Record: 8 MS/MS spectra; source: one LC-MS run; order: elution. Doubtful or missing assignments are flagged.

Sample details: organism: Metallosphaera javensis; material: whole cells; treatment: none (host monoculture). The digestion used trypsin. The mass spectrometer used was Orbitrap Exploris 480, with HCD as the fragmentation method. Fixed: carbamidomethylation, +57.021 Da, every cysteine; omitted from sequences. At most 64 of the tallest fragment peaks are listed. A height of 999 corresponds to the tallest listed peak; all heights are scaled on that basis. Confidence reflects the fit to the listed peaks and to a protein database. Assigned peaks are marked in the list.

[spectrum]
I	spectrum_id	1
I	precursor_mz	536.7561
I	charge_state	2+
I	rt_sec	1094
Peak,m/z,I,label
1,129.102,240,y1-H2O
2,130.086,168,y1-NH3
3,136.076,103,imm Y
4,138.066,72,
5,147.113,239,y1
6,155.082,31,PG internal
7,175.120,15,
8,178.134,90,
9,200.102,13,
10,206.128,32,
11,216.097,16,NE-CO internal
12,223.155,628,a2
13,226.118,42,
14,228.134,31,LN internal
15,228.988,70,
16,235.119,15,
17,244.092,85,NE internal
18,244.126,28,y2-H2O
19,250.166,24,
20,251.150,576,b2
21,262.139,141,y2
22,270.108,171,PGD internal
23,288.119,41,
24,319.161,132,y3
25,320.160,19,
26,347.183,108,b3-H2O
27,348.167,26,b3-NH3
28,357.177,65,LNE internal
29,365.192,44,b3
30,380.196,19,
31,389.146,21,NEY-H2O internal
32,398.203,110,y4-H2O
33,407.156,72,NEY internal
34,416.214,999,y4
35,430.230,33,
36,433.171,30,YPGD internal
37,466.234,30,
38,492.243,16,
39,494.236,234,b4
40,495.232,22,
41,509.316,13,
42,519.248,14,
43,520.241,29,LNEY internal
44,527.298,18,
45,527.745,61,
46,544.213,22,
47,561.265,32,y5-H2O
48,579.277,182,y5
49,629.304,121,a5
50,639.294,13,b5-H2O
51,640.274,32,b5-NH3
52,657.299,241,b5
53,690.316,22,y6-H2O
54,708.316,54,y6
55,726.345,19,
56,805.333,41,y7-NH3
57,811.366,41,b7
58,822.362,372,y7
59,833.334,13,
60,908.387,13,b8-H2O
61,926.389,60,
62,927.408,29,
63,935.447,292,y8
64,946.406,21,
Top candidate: HLNEYPGDK, probability 0.99
Mods: none
Mass error: -0.8 ppm

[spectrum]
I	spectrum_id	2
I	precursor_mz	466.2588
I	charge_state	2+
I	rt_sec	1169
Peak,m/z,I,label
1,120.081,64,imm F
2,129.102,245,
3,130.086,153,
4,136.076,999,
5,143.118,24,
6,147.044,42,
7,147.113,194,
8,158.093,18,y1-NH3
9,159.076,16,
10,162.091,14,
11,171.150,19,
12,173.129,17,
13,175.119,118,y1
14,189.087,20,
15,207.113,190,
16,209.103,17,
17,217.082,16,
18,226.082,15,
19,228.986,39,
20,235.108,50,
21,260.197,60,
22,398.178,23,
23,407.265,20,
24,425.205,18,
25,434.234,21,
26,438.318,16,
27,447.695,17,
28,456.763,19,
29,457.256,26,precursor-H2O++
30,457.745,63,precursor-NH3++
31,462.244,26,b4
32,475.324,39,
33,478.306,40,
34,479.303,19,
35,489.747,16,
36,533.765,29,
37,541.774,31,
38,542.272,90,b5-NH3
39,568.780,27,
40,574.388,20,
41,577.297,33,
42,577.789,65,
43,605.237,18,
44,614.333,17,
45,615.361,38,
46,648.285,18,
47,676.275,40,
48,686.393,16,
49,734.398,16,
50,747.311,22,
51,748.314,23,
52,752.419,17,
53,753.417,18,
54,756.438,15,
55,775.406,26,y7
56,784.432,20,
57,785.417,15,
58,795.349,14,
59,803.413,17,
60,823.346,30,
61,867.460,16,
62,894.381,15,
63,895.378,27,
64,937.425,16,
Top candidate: RAFSPPTR, probability 0.65

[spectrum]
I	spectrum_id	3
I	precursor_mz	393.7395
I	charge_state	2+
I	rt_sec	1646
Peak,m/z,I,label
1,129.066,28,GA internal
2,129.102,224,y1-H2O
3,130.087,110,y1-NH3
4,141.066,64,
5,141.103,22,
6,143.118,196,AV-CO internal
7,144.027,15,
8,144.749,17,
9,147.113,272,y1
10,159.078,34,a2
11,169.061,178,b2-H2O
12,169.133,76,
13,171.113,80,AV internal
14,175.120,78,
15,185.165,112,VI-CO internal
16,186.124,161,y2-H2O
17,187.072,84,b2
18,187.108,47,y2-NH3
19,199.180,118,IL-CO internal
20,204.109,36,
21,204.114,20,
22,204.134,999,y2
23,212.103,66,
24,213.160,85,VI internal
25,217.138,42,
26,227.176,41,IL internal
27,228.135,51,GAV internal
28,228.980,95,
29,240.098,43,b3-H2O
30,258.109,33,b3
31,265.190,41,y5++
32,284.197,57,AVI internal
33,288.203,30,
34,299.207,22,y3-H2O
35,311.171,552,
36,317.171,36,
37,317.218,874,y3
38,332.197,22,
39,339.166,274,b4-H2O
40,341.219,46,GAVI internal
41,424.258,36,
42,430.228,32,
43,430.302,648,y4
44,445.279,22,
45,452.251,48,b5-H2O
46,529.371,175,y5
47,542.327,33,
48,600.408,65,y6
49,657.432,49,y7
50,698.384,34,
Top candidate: EGAVILGK, probability 0.65 / EGAVIIGK, probability 0.35
The I/L forms fit the peaks equally well.

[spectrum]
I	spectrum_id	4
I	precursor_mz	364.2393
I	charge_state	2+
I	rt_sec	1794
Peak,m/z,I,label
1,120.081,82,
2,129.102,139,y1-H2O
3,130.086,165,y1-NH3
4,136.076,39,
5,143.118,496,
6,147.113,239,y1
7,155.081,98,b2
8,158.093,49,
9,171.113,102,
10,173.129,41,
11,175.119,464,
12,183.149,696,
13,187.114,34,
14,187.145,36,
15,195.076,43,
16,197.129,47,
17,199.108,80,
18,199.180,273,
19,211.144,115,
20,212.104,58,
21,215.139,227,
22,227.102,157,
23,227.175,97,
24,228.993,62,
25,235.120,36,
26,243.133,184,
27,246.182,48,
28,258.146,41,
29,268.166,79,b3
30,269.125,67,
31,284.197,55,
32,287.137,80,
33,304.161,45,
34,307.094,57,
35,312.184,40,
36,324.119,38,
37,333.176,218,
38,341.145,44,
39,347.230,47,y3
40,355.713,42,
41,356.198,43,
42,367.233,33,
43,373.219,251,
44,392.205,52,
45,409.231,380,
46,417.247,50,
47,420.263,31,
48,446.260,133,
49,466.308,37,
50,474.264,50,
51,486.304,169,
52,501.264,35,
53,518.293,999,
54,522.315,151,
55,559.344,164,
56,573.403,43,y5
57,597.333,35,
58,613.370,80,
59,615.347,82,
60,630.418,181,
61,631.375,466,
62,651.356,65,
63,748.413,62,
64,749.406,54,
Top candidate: GPLLLSK, probability 0.75

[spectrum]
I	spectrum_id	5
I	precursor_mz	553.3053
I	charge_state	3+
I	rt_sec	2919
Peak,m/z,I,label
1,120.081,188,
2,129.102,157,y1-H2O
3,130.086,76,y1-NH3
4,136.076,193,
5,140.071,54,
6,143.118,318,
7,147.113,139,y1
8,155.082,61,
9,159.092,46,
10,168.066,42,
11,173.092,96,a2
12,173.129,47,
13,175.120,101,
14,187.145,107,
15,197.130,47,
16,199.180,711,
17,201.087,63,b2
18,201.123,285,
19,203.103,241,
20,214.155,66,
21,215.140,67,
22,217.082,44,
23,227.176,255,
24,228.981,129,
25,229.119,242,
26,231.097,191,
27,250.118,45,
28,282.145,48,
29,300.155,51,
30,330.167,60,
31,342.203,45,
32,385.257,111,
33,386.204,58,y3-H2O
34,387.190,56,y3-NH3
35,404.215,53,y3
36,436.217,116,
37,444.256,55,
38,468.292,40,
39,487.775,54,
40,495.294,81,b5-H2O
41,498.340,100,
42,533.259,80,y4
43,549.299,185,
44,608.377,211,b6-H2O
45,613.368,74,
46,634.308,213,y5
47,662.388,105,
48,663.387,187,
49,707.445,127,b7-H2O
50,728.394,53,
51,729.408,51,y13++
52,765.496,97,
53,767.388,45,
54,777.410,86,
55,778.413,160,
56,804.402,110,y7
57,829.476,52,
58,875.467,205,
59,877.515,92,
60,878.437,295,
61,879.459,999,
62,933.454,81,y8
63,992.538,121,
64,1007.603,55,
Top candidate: EALAKIVEGLTEQEK, probability 0.99
Mods: none
Mass error: +0.4 ppm

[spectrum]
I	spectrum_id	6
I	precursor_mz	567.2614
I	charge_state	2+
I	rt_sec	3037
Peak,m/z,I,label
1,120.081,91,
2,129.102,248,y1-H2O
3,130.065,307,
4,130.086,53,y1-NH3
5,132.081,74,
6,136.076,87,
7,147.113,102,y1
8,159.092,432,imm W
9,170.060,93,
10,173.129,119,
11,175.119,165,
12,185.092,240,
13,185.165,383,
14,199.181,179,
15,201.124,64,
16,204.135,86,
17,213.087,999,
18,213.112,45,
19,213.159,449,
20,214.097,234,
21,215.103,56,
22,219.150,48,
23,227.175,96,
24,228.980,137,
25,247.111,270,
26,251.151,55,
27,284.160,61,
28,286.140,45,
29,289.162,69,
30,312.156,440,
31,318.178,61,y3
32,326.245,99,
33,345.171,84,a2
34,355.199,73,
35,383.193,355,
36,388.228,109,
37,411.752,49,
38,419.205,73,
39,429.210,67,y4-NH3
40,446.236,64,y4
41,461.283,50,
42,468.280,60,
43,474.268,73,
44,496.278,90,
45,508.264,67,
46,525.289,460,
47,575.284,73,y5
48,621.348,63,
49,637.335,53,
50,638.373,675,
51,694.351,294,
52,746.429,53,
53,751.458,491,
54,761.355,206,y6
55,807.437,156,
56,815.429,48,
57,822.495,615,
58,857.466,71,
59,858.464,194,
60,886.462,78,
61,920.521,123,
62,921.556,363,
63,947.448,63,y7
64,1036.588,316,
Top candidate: WWWEQGNK, probability 0.90
Mods: none
Mass error: -0.7 ppm

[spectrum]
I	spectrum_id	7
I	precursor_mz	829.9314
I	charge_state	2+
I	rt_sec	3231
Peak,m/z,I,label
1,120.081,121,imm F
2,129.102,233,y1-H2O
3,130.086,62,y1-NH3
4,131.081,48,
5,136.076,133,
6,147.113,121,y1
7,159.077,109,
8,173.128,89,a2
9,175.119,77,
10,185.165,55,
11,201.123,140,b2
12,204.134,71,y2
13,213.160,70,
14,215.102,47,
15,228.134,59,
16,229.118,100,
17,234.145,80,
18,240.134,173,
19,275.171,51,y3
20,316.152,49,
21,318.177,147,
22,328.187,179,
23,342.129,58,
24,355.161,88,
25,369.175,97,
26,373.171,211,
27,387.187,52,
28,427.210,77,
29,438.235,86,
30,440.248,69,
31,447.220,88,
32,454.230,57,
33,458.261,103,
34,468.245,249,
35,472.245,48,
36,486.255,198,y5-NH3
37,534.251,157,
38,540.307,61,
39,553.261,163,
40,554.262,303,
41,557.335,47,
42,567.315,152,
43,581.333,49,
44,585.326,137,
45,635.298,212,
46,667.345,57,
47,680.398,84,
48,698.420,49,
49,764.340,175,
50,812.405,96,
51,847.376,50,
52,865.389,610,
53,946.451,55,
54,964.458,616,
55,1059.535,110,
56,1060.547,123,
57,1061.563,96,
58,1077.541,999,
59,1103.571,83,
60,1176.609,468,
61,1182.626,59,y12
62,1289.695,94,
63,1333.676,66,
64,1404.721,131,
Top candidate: SLFEPVHGAAFDIAGK, probability 0.90
Mods: none
Mass error: +1.1 ppm

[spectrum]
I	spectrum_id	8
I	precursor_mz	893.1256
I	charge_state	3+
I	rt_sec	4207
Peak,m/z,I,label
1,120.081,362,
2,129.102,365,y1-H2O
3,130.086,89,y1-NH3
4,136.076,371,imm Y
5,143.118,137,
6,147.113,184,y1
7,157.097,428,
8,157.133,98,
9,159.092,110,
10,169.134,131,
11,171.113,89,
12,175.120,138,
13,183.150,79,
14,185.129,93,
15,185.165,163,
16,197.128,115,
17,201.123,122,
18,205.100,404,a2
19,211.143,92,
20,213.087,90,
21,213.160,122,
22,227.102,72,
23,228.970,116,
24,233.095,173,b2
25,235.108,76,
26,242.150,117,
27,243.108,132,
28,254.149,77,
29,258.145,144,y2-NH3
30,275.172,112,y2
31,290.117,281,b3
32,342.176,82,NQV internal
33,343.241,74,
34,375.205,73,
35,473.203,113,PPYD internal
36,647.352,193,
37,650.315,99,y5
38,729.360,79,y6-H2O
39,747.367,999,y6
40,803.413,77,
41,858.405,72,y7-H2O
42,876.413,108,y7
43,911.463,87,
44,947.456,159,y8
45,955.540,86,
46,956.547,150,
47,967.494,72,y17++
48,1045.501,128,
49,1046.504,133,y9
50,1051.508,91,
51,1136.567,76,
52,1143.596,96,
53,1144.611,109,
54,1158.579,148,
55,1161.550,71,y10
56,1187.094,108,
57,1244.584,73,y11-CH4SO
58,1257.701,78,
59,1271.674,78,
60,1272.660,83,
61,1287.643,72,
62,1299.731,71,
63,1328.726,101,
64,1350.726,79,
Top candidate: TMGLNQVIVAITKM[Oxidation]DVAEPPYDQK, probability 0.90
Mods: oxidation on M14
Mass error: +1.8 ppm